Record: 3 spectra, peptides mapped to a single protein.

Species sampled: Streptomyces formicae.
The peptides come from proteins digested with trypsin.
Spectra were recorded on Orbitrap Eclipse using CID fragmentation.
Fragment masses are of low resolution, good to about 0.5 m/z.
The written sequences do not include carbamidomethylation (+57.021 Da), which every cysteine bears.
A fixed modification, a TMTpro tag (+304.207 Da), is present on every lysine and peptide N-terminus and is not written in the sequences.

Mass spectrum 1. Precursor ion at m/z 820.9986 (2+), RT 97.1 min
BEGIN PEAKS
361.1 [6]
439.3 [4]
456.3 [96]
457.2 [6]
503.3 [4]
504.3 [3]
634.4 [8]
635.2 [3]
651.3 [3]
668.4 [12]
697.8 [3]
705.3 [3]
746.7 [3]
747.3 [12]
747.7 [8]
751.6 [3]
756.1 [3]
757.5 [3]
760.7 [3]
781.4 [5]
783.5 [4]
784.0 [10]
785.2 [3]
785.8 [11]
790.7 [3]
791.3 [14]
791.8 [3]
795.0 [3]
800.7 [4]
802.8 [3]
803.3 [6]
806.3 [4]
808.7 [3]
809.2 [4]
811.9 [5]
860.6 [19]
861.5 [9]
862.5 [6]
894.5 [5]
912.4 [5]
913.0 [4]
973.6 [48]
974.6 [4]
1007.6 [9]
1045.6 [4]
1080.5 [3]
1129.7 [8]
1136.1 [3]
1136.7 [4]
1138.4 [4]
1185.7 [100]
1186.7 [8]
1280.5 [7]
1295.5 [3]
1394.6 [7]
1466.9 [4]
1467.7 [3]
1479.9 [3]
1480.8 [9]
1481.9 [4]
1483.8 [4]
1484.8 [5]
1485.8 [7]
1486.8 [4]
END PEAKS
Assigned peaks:
1185.7	b8
456.3	y4
973.6	b6
860.6	b5
747.3	b4
668.4	y6
1007.6	y9
861.5	b5 13C
634.4	b3
1186.7	b8 13C
457.2	y4 13C
781.4	y7
894.5	y8
974.6	b6 13C
1466.9	b11
1136.7	y10
439.3	y4-NH3
651.3	y6-NH3
635.2	b3 13C
Possible peptides: {"SLELLIPDPALR": "confident"}

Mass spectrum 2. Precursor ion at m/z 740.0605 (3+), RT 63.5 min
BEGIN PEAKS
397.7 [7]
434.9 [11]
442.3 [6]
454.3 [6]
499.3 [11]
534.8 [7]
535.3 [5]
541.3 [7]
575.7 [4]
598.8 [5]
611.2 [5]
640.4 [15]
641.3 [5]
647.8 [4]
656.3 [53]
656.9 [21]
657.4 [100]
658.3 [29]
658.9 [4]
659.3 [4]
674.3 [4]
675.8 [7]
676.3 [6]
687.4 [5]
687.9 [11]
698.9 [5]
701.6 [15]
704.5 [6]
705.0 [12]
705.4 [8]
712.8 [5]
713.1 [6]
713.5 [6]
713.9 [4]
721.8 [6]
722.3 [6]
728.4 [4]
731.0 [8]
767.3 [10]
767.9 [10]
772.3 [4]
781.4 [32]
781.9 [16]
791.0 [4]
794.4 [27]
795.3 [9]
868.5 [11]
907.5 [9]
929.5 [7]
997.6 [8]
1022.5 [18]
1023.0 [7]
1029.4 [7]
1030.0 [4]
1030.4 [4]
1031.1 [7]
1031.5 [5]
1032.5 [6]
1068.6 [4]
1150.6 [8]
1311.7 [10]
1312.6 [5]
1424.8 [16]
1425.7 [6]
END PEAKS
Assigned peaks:
657.4	y5
656.3	b9 2+
781.4	b11 2+
658.3	y5 13C
794.4	y6
1022.5	y8 or b15 2+
1424.8	b10
640.4	b3
434.9	b5 2+
868.5	b5
499.3	b6 2+
1311.7	b9
795.3	y6 13C
907.5	y7
1150.6	y9
997.6	b6
929.5	b14 2+
541.3	b2
397.7	y6 2+
534.8	b7 2+
675.8	y11 2+
442.3	b1
454.3	y7 2+
1425.7	b10 13C
712.8	b10 2+
641.3	b3 13C
611.2	y10 2+
1312.6	b9 13C
598.8	b8 2+
1068.6	b7
Possible peptides: {"HVVIDEAQDLHPAQWR": "confident"}

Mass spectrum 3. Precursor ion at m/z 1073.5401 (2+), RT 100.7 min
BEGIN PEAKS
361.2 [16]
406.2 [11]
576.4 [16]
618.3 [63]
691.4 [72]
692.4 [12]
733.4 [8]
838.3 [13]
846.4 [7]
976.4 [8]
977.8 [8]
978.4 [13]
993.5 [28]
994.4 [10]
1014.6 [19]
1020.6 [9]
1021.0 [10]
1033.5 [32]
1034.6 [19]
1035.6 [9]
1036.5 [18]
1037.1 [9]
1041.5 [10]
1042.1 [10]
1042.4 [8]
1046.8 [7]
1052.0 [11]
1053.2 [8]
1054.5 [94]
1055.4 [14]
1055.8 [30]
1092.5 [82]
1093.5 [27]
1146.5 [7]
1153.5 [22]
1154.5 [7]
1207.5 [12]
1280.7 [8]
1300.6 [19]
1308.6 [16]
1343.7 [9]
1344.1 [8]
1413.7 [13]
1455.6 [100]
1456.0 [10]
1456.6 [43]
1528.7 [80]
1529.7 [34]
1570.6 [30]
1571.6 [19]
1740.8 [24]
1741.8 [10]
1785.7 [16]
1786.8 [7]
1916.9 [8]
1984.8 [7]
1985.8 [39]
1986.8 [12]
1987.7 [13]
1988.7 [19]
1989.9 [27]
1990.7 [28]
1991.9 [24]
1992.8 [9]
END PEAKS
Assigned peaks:
1455.6	y11
1054.5	b7
1092.5	y8
1528.7	b11
691.4	b4
618.3	y4
1529.7	b11 13C
1570.6	y12
993.5	y7
1093.5	y8 13C
1740.8	y14
1153.5	b8
1300.6	b9
1571.6	y12 13C
1036.5	b7-H2O
1785.7	b13
361.2	y2
576.4	b3
1308.6	y10
1055.4	b7 13C
838.3	b5
1413.7	b10
692.4	b4 13C
1207.5	y9
406.2	b1
994.4	y7 13C
1741.8	y14 13C
733.4	y5
976.4	y7-NH3
1154.5	b8 13C
846.4	y6
1786.8	b13 13C
Possible peptides: {"TGIDFTDVFLDQEWR": "confident"}

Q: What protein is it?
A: DNA 3'-5' helicase (KY5_6030c, A0A291QHL9).

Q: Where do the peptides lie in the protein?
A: SLELLIPDPALR (328-339), TGIDFTDVFLDQEWR (383-397), HVVIDEAQDLHPAQWR (472-487).

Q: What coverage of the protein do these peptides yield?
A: 43 of its 727 residues (6%).